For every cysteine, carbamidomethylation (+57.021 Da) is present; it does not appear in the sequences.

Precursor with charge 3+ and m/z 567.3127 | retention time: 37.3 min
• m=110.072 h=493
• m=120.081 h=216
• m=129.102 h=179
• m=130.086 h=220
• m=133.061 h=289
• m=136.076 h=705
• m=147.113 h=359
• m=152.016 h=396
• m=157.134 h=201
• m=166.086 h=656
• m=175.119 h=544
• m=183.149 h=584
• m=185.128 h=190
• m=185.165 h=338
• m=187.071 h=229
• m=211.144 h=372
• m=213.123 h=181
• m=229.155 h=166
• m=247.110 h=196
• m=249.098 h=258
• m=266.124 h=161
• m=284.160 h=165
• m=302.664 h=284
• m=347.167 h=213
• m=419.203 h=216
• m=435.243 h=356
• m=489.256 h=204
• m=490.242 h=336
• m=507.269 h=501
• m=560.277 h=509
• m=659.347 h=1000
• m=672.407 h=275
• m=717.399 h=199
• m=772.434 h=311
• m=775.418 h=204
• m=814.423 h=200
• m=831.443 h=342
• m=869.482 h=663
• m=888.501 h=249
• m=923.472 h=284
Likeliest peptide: QHIGAPLNPIVNVGDR
Confidence in the match: firm
Mass error: -0.2 ppm
Explained intensity: 58%
Observed mass: 1698.916 Da
Cleavage: one end was not made by the enzyme
Order not shown by the fragments: Q1-H2, I3-A5, N12-V13, G14-D15
Explained peaks: 175.119 -> y1, 347.167 -> y3, 560.277 -> y5, 659.347 -> y6, 772.434 -> y7, 869.482 -> y8, 435.243 -> y8^2+, 266.124 -> b2, 507.269 -> b5, 302.664 -> b6^2+, 717.399 -> b7, 831.443 -> b8, 249.098 -> b2-NH3, 419.203 -> b4-NH3, 489.256 -> b5-H2O, 490.242 -> b5-NH3, 814.423 -> b8-NH3, 183.149 -> PL-CO internal, 211.144 -> PL internal, 110.072 -> imm. H

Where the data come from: Digestion of the proteins employed trypsin. Setup: Q Exactive HF, HCD.